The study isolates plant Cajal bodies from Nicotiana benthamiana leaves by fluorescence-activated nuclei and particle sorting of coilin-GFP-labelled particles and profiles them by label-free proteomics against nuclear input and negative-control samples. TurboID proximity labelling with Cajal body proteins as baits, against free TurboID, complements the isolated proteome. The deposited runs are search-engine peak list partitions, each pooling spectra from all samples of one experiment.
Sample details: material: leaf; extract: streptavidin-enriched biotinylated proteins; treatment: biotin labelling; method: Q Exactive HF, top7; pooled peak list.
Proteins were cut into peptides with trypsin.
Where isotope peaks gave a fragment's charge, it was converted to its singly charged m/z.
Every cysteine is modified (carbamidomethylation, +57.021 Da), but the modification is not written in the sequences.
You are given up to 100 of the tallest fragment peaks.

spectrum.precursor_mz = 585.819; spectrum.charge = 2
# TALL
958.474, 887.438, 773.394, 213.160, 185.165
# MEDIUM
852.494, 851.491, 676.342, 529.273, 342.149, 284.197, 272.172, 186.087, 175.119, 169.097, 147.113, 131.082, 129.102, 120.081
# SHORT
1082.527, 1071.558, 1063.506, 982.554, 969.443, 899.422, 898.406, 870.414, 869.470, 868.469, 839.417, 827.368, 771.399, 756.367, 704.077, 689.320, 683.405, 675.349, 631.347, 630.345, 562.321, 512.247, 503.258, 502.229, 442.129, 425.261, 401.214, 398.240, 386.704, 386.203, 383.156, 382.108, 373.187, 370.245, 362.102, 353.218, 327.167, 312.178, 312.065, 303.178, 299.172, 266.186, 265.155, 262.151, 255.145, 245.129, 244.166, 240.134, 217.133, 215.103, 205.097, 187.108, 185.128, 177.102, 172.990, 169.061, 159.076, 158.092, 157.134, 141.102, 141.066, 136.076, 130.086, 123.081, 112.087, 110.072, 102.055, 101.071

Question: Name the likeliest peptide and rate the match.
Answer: VLANPFQEPR (confident, 99%)

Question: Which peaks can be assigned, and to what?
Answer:
Q immonium 101.071
E immonium 102.055
R-NH3 immonium 112.087
F immonium 120.081
internal LA-CO 157.134
y1-NH3 158.092
y1 175.119
internal LA 185.128
a2 185.165
internal AN 186.087
b2 213.160
internal PF-CO 217.133
internal PF 245.129
y2-NH3 255.145
b3-H2O 266.186
y2 272.172
b3 284.197
internal LAN 299.172
a4 370.245
internal PFQ 373.187
b4 398.240
y3 401.214
internal PFQE 502.229
y4-NH3 512.247
y4 529.273
y5 676.342
y6-NH3 756.367
y6 773.394
y7-NH3 870.414
y7 887.438
y8 958.474
y9 1071.558

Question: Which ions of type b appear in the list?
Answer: b2, b3 and b4.

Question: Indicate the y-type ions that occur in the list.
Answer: y1, y2, y3, y4, y5, y6, y7, y8 and y9.

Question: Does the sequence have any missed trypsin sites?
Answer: Zero missed sites.

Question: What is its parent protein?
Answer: 1-aminocyclopropane-1-carboxylate oxidase homolog 11 isoform X1 (LOC107774253, A0A1S3YB45, Nicotiana tabacum), residues 339 to 348 (other genes whose proteins hold it: 2).